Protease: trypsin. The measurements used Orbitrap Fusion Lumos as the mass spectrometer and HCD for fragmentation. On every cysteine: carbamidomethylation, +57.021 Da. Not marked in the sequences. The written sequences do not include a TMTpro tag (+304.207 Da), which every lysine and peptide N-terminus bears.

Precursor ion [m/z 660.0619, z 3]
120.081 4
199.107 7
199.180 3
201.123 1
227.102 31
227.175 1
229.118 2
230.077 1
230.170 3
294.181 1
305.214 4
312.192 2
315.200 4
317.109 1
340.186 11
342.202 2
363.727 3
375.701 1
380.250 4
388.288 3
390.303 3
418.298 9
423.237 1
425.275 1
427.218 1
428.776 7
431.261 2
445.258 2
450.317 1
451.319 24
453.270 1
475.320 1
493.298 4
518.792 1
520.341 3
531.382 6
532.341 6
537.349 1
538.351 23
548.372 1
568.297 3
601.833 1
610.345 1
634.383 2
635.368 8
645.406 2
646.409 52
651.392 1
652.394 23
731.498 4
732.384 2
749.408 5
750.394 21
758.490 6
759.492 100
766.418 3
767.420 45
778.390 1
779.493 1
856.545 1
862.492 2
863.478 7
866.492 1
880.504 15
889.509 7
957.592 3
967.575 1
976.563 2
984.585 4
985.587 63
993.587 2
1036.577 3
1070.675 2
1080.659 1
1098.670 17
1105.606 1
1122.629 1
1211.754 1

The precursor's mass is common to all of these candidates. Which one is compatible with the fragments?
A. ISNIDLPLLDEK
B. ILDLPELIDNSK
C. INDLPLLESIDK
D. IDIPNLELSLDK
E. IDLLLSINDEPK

(B)
Matching b and y ions: 2 for A, 16 for B, 3 for C, 3 for D and 6 for E.

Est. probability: 99%
Ion assignments: int(PE-28) at 199.107, int(LI-28) at 199.180, int(LD-28) at 201.123, int(PE) at 227.102, int(LI) at 227.175, int(LD) at 229.118, int(DN) at 230.077, intact tag at 305.214, int(DNS) at 317.109, int(LPE) at 340.186, int(LDL) at 342.202, y4-17(2+) at 375.701, a1 at 390.303, b1 at 418.298, y1 at 451.319, int(LPEL) at 453.270, y2-18 at 520.341, b2 at 531.382, y2 at 538.351, int(PELID) at 568.297, y8-17(2+) at 601.833, y8(2+) at 610.345, y3-18 at 634.383, y3-17 at 635.368, b3 at 646.409, y3 at 652.394, a4 at 731.498, y4-18 at 749.408, y4-17 at 750.394, b4 at 759.492, y4 at 767.420, b5 at 856.545, y5-18 at 862.492, y5-17 at 863.478, y5 at 880.504, a6 at 957.592, b6-18 at 967.575, y6-17 at 976.563, b6 at 985.587, y6 at 993.587, a7 at 1070.675, b7-18 at 1080.659, b7 at 1098.670, y7-17 at 1105.606, y7 at 1122.629, b8 at 1211.754